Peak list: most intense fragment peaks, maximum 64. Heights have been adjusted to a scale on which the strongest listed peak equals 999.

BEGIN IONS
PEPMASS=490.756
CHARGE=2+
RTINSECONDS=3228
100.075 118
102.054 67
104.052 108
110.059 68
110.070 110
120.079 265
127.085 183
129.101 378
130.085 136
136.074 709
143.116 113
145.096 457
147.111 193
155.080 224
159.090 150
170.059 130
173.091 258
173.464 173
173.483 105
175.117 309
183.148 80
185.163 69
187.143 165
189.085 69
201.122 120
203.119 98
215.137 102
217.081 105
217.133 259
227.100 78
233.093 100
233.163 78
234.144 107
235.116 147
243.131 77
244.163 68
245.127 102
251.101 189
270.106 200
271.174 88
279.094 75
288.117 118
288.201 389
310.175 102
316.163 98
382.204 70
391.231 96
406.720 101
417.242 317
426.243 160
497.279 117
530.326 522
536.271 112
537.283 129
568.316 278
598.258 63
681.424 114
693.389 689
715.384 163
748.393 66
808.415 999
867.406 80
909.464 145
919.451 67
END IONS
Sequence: ATDYLELR - very strong, 99%
Formula: C43H69N11O15
Residues the ladder does not order: none
Labelled peaks: {"102.054": "immonium E", "136.074": "immonium Y", "145.096": "a2", "155.080": "b2-18", "173.091": "b2", "175.117": "y1", "189.085": "internal-TD-28", "215.137": "internal-LE-28", "217.081": "internal-TD", "243.131": "internal-LE", "251.101": "internal-DY-28", "270.106": "b3-18", "271.174": "y2-17", "279.094": "internal-DY", "288.117": "b3", "288.201": "y2", "417.242": "y3", "530.326": "y4", "693.389": "y5", "808.415": "y6", "909.464": "y7"}

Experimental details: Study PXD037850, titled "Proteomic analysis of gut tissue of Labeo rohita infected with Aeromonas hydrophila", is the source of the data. The specimen is from Labeo rohita. Conditions of this sample: material: intestine tissue; treatment: vehicle (PBS injection); time: 48 hours post infection. The sample was digested using trypsin. The spectra come from Orbitrap Fusion, and fragmentation was by HCD.